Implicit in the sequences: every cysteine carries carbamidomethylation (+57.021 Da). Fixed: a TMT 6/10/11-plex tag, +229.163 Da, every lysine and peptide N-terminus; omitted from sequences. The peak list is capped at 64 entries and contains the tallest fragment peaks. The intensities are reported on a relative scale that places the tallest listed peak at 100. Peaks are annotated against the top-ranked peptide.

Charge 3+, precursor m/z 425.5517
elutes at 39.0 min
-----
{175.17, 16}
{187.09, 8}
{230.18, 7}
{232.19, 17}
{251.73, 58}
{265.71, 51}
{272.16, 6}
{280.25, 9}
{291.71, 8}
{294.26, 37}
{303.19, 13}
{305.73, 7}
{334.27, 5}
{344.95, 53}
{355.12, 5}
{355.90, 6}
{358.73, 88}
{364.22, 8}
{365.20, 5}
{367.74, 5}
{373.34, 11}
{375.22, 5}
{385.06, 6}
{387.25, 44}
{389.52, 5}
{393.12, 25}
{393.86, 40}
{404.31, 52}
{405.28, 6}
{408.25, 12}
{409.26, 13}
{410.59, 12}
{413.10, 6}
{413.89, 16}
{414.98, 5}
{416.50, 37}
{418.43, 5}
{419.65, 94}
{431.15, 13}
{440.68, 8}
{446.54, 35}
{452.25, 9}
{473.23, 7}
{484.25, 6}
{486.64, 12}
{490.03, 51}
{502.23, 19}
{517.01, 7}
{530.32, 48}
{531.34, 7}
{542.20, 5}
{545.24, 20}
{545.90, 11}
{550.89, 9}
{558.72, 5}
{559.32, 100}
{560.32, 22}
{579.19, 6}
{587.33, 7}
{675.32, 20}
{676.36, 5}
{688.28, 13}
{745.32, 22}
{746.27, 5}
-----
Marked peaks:
mz,ion
175.17,y1
251.73,y4²⁺
265.71,b2²⁺
280.25,y5²⁺
294.26,b3²⁺
303.19,y2
344.95,y6²⁺
358.73,b4²⁺
364.22,y7-H2O²⁺
373.34,y7²⁺
387.25,b5²⁺
393.12,b1
413.89,b6-H2O²⁺
419.65,parent-H2O³⁺
431.15,y3
486.64,b7²⁺
502.23,y4
530.32,b2
531.34,b2 iso1
550.89,b8²⁺
559.32,y5 or a3
587.33,b3
688.28,y6
745.32,y7
746.27,y7 iso1
Best candidate: YHGEGAQQR
How sure: near certain
Modified residues: only the fixed ones
Molecular formula: C51[13C]4H84N17[15N]O17
Monoisotopic mass: 1273.6366 Da
Precursor error: -2.6 ppm
Protein's organism: Rattus norvegicus
Cleavage: one end was not made by the enzyme
Order not fixed by the main ion series: none

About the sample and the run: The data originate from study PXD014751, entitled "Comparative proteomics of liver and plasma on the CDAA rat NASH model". Sampled organism(s): Rattus norvegicus. The proteins underwent trypsin digestion. Fragmentation by CID; spectra measured on Orbitrap Fusion Lumos. Low-resolution MS/MS; allow 0.5 m/z on fragment masses.